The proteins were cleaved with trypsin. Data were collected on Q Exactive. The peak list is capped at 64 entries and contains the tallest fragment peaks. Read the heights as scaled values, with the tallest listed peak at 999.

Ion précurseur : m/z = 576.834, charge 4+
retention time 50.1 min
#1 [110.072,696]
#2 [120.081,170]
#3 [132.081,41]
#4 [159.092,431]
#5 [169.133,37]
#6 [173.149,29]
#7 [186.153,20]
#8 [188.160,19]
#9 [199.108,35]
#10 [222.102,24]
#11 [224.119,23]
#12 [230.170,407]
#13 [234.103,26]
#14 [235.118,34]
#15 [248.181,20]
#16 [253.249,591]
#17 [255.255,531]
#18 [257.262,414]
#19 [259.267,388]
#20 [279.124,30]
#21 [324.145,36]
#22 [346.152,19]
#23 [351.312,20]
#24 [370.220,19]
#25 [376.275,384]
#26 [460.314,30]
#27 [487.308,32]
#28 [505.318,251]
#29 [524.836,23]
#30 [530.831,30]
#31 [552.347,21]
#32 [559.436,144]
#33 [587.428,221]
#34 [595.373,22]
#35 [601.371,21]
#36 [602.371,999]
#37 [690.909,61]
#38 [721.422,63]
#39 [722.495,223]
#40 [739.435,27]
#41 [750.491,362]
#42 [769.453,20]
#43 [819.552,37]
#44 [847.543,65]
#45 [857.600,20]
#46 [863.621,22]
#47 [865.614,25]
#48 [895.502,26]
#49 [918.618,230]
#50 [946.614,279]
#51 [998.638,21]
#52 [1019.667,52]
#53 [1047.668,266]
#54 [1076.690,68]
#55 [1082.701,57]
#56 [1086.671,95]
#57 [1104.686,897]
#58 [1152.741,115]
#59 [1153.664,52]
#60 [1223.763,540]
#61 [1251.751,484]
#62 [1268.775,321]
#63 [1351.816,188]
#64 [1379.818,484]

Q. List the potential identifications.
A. [+229.1629]-K[+229.1629]YPVTGFQWHPEK[+229.1629] [99%]

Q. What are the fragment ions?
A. 602.371 -> y3 | 1104.686 -> b6 | 110.072 -> imm H | 1223.763 -> a7 | 1251.751 -> b7 | 1379.818 -> b8 | 159.092 -> imm W | 230.170 -> whole tag | 376.275 -> y1 | 750.491 -> b2 | 946.614 -> b4 | 1047.668 -> b5 | 505.318 -> y2 | 918.618 -> a4 | 722.495 -> a2 | 587.428 -> b1 | 1351.816 -> a8 | 120.081 -> imm F | 559.436 -> a1 | 1086.671 -> b6-H2O | 1076.690 -> a6 | 847.543 -> b3 | 721.422 -> y4-H2O | 1019.667 -> a5 | 819.552 -> a3 | 324.145 -> int. WH | 235.118 -> int. HP | 487.308 -> y2-H2O | 739.435 -> y4 | 370.220 -> y4++

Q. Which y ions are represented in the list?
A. y1, y2, y3 and y4.